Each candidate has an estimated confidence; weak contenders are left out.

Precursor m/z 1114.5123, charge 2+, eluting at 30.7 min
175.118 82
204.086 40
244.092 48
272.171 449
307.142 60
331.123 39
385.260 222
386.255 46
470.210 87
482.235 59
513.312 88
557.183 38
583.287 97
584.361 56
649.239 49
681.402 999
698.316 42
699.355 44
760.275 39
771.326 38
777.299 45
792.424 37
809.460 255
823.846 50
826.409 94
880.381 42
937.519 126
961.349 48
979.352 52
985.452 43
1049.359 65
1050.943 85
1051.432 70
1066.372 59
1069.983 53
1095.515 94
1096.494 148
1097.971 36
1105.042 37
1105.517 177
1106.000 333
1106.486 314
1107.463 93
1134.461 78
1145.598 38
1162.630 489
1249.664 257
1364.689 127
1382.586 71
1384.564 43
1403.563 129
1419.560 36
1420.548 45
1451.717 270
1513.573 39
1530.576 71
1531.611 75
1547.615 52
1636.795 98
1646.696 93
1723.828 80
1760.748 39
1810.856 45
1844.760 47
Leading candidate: QDSSSSGQSDSPQQQPAQLPR
Conf.: very high
PTMs: none
Elemental formula: C88H142N30O38
Calculated mass: 2227.0101 Da
Error: -0.0 ppm
Intensity explained: 60%
Backbone bonds with an ion: 16 of 20
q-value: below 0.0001
Observed mass: 2227.010 Da
Fragment annotation: 681.402 (y6), 1162.630 (y10), 272.171 (y2), 1106.000 (precursor-17^2), 1451.717 (y13), 1249.664 (y11), 809.460 (y7), 1364.689 (y12), 937.519 (y8), 1636.795 (y15), 513.312 (y4), 175.118 (y1), 1723.828 (y16), 1530.576 (b15-17), 1049.359 (b11-17), 482.235 (internal PQQQ), 979.352 (b10), 1547.615 (b15), 649.239 (b7), 244.092 (b2), 961.349 (b10-18), 777.299 (b8), 1810.856 (y17), 331.123 (b3), 760.275 (b8-17), 1145.598 (y10-17), 1419.560 (b14)
Looks chimeric with: RLDSVNC[Carbamidomethyl]C[Carbamidomethyl]EGPDKDIYC[Carbamidomethyl]K [z=2] - 307.142 (y2), 583.287 (y4), 698.316 (y5), 826.409 (y6), 1095.515 (y9), 1134.461 (b9), 1403.563 (b12), 1844.760 (y15)

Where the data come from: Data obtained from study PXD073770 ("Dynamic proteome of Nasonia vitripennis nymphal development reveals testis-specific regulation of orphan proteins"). Species: Nasonia vitripennis. enzyme=trypsin. MS instrument: Q Exactive HF.